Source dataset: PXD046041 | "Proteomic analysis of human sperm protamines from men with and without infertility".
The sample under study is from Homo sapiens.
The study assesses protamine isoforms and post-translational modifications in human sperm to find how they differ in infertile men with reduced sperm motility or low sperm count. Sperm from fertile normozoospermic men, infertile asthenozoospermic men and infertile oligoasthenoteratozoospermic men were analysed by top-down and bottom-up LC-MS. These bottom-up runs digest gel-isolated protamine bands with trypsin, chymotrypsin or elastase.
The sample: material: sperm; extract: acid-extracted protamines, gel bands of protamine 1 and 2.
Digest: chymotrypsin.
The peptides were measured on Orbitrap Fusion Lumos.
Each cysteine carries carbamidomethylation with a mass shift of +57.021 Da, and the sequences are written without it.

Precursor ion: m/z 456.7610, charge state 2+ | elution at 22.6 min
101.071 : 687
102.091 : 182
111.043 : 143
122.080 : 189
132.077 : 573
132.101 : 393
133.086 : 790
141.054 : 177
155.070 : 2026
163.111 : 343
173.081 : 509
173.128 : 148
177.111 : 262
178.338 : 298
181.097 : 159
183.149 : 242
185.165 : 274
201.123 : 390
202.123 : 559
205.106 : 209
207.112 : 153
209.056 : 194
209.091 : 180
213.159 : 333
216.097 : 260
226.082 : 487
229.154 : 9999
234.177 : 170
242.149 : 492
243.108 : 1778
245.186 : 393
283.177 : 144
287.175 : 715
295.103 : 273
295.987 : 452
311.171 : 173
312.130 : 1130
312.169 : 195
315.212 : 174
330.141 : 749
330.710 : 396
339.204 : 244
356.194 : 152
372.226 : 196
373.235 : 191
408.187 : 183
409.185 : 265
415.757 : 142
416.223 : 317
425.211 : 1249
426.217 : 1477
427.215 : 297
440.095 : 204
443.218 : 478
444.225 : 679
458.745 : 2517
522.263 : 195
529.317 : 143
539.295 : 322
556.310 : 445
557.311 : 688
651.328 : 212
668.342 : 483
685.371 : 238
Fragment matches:
mz,ion
132.101,y1 +L
229.154,y2 +P
243.108,b2 +NQ
330.141,b3 +S
443.218,b4 +L
556.310,b5 +L
339.204,y3-H2O
226.082,b2-NH3
312.130,b3-H2O
425.211,b4-H2O
173.128,internal-SL-CO
201.123,internal-SL
216.097,internal-QS
242.149,internal-LQ
101.071,immonium Q
ID: NQSLLQPL [0.99]
Mods: none
Calculated mass: 911.5076 Da
Precursor error: -0.2 ppm
Matched intensity: 49%
Backbone bonds with an ion: 6 of 7
Order not fixed by the main ion series: N1-Q2